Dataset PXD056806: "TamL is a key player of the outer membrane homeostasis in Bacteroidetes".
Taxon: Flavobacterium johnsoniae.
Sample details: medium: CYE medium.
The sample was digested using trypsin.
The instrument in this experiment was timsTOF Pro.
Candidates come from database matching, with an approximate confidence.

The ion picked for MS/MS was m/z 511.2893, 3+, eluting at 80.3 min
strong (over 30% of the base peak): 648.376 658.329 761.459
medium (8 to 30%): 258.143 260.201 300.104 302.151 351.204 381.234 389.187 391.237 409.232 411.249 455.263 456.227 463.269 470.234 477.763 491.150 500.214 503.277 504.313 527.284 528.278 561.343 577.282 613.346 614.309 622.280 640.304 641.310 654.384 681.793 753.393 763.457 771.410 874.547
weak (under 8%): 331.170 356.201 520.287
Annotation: 260.201 = y2 | 391.237 = y3 | 561.343 = y5 | 648.376 = y6 | 761.459 = y7 | 381.234 = y7^2 | 874.547 = y8 | 455.263 = y13^3 | 527.284 = b6 | 658.329 = b7 | 771.410 = b8 | 351.204 = b4-H2O | 753.393 = b8-H2O | 258.143 = int. TVG | 302.151 = int. GIM | 389.187 = int. VGTM
First choice: APTVGTMLLSGIMLK 99%
Calculated mass: 1530.8514 Da; Error: -3.4 ppm; Share of listed intensity explained: 58%; Bonds covered: 8 of 14; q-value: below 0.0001; Precursor neutral mass: 1530.846 Da; Residues whose order the peaks leave open: A1-P2, T3-T6, G11-I12, L14-K15